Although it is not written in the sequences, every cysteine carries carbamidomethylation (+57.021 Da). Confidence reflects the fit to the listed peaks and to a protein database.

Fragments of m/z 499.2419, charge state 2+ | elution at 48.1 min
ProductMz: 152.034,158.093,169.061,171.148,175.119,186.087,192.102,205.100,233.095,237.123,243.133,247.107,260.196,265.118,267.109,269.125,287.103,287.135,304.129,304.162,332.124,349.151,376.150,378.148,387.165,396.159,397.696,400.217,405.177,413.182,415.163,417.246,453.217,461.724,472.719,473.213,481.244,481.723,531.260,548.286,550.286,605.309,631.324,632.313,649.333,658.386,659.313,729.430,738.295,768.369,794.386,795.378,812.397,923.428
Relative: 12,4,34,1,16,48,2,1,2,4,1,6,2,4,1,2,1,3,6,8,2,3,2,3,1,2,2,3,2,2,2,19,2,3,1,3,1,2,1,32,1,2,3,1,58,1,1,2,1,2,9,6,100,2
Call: GQYTMIER (0.99)
Intensity explained: 87%; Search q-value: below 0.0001; Protein: Small ribosomal subunit protein uS7B (rpsG2, O66944); Residues: 116-123; Protein's organism: Aquifex aeolicus; Observed mass: 996.469 Da; Order not fixed by the main ion series: G1-Q2
Labelled peaks:
175.12 → y1
304.16 → y2
417.25 → y3
548.29 → y4
649.33 → y5
812.40 → y6
186.09 → b2
349.15 → b3
287.14 → y2-NH3
400.22 → y3-NH3
531.26 → y4-NH3
631.32 → y5-H2O
632.31 → y5-NH3
794.39 → y6-H2O
795.38 → y6-NH3
397.70 → y6-H2O++
923.43 → y7-NH3
461.72 → y7-H2O++
169.06 → b2-NH3
332.12 → b3-NH3
158.09 → a2
205.10 → internal-TM-CO
233.10 → internal-TM
237.12 → internal-YT-CO
243.13 → internal-IE
247.11 → internal-YT-H2O
265.12 → internal-YT
378.15 → internal-YTM-H2O
396.16 → internal-YTM

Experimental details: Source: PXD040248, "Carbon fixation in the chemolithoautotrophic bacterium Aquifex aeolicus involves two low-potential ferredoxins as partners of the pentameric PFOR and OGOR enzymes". Material from Aquifex aeolicus was analysed. The protein sample was treated with trypsin for digestion. Acquisition details: instrument Q Exactive, fragmentation HCD.